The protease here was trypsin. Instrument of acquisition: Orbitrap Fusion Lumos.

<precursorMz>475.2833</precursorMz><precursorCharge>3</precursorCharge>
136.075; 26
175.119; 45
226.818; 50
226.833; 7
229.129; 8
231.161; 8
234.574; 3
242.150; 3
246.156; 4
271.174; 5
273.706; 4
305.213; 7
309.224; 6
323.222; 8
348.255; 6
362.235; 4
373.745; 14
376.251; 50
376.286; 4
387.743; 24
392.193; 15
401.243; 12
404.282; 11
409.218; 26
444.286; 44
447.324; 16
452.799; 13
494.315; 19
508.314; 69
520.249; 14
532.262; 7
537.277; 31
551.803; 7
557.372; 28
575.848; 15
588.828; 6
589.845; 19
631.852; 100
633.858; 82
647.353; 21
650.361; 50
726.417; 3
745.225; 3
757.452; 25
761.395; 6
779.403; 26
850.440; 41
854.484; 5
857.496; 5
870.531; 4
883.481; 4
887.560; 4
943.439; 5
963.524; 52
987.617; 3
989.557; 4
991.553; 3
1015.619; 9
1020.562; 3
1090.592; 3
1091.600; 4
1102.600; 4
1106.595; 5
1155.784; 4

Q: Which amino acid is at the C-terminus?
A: R, arginine.

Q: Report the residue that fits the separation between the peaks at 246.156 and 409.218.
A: The observed gap, 163.062, agrees with the residue mass of tyrosine (Y), 163.063.

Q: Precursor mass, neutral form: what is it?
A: 1422.828 Da = 3 × (m/z − 1.00728).

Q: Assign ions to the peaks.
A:
  175.119 y1 +R
  246.156 y2 +A
  409.218 y3 +Y
  537.277 y4 +Q
  650.361 y5 +L
  779.403 y6 +E
  850.440 y7 +A
  963.524 y8 +L
  231.161 b1^2 +[TMTpro]-R
  323.222 b3^2 +LA
  387.743 b4^2 +E
  887.560 b5 +L
  444.286 b5^2
  1015.619 b6 +Q
  508.314 b6^2
  589.845 b7^2 +Y
  229.129 y2-17
  392.193 y3-17
  520.249 y4-17
  761.395 y6-18
  557.372 b2-17
  757.452 b4-17
  870.531 b5-17
  242.150 int LQ
  136.075 Imm-Y
  305.213 cleaved tag

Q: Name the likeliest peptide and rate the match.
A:
1) [TMTpro]-RLAELQYAR: secure, 99%

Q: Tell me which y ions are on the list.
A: y1, y2, y3, y4, y5, y6, y7 and y8.

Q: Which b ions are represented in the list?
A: b1, b3, b4, b5, b6 and b7.

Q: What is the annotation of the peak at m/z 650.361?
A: The ion y5 accounts for m/z 650.361: the last 5 residues (LQYAR), charge 1+.